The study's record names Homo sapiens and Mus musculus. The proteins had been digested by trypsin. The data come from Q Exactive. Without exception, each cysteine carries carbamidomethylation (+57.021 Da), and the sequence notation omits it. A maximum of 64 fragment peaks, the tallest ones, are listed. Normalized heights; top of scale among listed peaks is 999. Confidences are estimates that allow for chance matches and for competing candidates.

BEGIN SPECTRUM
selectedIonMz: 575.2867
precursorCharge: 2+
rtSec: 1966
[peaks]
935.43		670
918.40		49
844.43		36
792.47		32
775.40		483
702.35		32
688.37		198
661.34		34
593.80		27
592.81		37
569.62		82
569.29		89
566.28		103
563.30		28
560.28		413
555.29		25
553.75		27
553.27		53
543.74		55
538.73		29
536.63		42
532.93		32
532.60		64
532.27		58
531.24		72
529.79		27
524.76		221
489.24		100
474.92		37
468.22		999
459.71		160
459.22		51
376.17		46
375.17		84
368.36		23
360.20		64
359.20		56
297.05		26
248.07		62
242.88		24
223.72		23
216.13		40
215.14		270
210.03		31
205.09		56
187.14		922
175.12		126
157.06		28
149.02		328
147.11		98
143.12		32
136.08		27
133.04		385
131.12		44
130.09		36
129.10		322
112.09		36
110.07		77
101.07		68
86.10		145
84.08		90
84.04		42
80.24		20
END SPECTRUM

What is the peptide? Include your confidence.
TLCSKAENAR - 0.99

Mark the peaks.
175.12 y1+, 360.20 y3+, 489.24 y4+, 560.28 y5+, 688.37 y6+, 775.40 y7+, 935.43 y8+, 468.22 y8++, 524.76 y9++, 215.14 b2+, 375.17 b3+, 918.40 y8-NH3+, 459.71 y8-NH3++, 187.14 a2+, 566.28 precursor-H2O++, 216.13 internal-SK, 248.07 internal-CS, 376.17 internal-CSK, 84.04 imm E-H2O, 84.08 imm K-NH3, 86.10 imm L/I, 112.09 imm R-NH3, 133.04 imm C(cam)